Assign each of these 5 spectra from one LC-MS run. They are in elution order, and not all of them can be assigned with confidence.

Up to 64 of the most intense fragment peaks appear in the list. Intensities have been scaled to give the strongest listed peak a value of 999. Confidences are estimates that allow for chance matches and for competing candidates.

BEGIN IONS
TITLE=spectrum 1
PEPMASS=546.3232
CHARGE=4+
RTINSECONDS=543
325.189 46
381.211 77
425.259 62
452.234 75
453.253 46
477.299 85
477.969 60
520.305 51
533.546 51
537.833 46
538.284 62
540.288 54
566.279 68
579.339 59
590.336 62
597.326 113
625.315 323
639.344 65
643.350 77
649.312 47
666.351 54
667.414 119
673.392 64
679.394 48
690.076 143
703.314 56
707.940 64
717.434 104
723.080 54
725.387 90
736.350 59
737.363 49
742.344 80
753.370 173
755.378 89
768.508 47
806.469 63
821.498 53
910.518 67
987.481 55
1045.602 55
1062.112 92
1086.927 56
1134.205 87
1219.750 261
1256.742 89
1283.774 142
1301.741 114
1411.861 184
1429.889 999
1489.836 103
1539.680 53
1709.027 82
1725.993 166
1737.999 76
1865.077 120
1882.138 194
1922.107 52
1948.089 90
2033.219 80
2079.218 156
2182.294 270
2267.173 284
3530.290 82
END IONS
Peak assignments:
m/z 381.211: y3
m/z 1219.750: y10
m/z 1429.889: y12
m/z 477.299: y12(3+)
m/z 1882.138: y16
m/z 690.076: y17(3+)
m/z 625.315: b5
m/z 753.370: b6
m/z 1489.836: b12
m/z 679.394: b17(3+)
m/z 1411.861: y12-H2O
m/z 1709.027: y15-NH3
m/z 736.350: b6-NH3
m/z 453.253: internal-RPAQ
Suggested sequence: NWRPAQPLKNRKIKASFK (confidence 0.90)

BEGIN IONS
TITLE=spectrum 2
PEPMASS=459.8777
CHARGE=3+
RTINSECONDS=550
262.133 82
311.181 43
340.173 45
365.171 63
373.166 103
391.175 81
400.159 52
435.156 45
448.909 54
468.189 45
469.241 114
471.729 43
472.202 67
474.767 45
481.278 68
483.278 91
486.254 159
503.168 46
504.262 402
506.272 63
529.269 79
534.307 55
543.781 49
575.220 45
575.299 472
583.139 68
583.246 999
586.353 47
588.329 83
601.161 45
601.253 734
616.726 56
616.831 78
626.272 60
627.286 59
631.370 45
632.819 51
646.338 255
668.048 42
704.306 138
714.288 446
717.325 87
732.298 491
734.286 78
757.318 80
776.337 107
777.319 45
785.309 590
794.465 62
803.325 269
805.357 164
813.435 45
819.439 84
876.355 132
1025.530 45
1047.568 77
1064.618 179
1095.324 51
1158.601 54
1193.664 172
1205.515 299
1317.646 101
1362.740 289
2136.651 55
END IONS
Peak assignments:
m/z 262.133: y2
m/z 391.175: y3
m/z 504.262: y4
m/z 575.299: y5
m/z 646.338: y6
m/z 601.253: b5
m/z 732.298: b6
m/z 803.325: b7
m/z 373.166: y3-H2O
m/z 486.254: y4-H2O
m/z 583.246: b5-H2O
m/z 714.288: b6-H2O
m/z 785.309: b7-H2O
Suggested sequence: EAREDMAALEKD (confidence 0.90)

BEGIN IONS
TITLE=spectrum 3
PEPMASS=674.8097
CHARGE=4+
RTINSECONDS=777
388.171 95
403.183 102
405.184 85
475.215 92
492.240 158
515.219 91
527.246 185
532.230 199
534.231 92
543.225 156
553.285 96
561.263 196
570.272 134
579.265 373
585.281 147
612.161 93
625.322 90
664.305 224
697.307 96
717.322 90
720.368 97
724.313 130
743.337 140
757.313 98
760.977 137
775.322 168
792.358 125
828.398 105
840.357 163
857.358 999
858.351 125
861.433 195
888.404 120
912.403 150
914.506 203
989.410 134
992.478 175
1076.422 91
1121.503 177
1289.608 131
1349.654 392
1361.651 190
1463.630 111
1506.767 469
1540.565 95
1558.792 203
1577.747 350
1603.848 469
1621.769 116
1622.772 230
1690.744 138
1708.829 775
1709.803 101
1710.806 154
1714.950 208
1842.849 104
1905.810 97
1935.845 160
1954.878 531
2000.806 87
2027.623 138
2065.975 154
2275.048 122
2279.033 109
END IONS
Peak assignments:
m/z 527.246: y4
m/z 664.305: y5
m/z 792.358: y6
m/z 992.478: y8
m/z 1121.503: y9
m/z 561.263: y9(2+)
m/z 1506.767: y13
m/z 1621.769: y14
m/z 1708.829: y15
m/z 570.272: y15(3+)
m/z 1954.878: y17
m/z 492.240: b4
m/z 857.358: b7
m/z 775.322: y6-NH3
m/z 388.171: y6-NH3(2+)
m/z 888.404: y7-NH3
m/z 475.215: b4-NH3
m/z 840.357: b7-NH3
m/z 403.183: internal-QHH
Suggested sequence: KYEASYDMSDSGKLESLQHHEEL (confidence 0.99)

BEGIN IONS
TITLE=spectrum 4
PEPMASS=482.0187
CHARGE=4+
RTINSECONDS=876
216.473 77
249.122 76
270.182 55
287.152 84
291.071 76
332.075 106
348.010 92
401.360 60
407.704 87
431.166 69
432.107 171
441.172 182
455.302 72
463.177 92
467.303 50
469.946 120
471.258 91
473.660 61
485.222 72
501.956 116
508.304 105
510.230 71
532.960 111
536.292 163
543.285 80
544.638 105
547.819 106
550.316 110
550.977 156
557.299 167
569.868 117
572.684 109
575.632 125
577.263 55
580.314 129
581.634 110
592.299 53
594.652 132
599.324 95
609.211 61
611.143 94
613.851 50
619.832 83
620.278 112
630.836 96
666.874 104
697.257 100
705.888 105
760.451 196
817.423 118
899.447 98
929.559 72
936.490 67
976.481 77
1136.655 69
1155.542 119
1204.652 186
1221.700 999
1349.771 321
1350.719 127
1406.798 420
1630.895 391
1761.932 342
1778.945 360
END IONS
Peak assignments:
m/z 760.451: y6
m/z 1221.700: y11
m/z 1349.771: y12
m/z 1406.798: y13
m/z 550.316: y15(3+)
m/z 1778.945: b16
m/z 1204.652: y11-NH3
m/z 666.874: y12-NH3(2+)
m/z 1630.895: y15-H2O
m/z 407.704: b8-H2O(2+)
m/z 1761.932: b16-NH3
m/z 249.122: a2
Suggested sequence: FEELGKGAFSVVRRCVK (confidence 0.80); or GVLAAGRRAHHLEVREPG (confidence 0.05); or another sequence or form (confidence 0.15)

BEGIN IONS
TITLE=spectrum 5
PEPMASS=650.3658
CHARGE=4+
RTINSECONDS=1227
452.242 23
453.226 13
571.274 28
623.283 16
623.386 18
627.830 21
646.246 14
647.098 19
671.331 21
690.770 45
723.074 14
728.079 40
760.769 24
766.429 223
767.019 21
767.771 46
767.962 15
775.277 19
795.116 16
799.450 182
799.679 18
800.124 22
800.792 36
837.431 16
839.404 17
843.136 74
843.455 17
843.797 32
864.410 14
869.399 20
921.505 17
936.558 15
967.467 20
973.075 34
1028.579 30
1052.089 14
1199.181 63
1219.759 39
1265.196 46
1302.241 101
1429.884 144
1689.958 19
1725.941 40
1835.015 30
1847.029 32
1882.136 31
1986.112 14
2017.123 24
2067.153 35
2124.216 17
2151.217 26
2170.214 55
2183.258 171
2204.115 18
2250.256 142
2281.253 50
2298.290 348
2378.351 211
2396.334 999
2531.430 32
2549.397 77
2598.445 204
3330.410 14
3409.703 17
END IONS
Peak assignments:
m/z 452.242: y4
m/z 1219.759: y10
m/z 1429.884: y12
m/z 1882.136: y16
m/z 728.079: y18(3+)
m/z 766.429: y19(3+)
m/z 2396.334: y20
m/z 799.450: y20(3+)
m/z 843.136: y21(3+)
m/z 2378.351: y20-H2O
Suggested sequence: AMVDNWRPAQPLKNRKIKASFK (confidence 0.90)

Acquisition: The sample was sourced from Mus musculus. Data were acquired on peptides that had not been treated with a protease. Note that the instrument was timsTOF Pro.